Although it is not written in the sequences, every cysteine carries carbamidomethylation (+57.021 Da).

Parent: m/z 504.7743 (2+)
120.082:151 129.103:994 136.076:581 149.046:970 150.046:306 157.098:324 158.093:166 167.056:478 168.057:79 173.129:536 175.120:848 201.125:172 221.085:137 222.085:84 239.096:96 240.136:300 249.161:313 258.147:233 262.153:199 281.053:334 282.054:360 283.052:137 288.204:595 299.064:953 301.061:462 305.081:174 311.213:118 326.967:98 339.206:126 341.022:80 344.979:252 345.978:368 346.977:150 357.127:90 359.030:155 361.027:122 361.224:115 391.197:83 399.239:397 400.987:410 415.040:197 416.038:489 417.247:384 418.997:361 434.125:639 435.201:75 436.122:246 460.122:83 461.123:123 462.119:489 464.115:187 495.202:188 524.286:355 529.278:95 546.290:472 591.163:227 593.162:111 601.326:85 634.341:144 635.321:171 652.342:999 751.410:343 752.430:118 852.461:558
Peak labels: y(1) +R 175.120, y(2) +S 262.153, y(3) +V 361.224, y(4) +Y 524.286, y(5) +Q 652.342, y(6) +V 751.410, y(7) +T 852.461, b(2) +GV 157.098, b(3) +T 258.147, y(1)-NH3 158.093, y(5)-H2O 634.341, y(5)-NH3 635.321, b(3)-H2O 240.136, b(4)-H2O 339.206, a(2) 129.103, imm Y 136.076
ID: GVTVQYVSR
Confidence: 99%
Modified residues: none; Calculated mass: 1007.5400 Da; Mass error: -5.9 ppm; Matched intensity: 33%; Bond coverage: 7 of 8; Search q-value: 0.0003; Residues whose order the peaks leave open: G1-V2

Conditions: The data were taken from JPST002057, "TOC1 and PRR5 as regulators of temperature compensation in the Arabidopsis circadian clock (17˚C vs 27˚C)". Biological source: Arabidopsis thaliana. Proteolysis was carried out with trypsin. MS2 spectra: HCD, acquired on Orbitrap Exploris 480.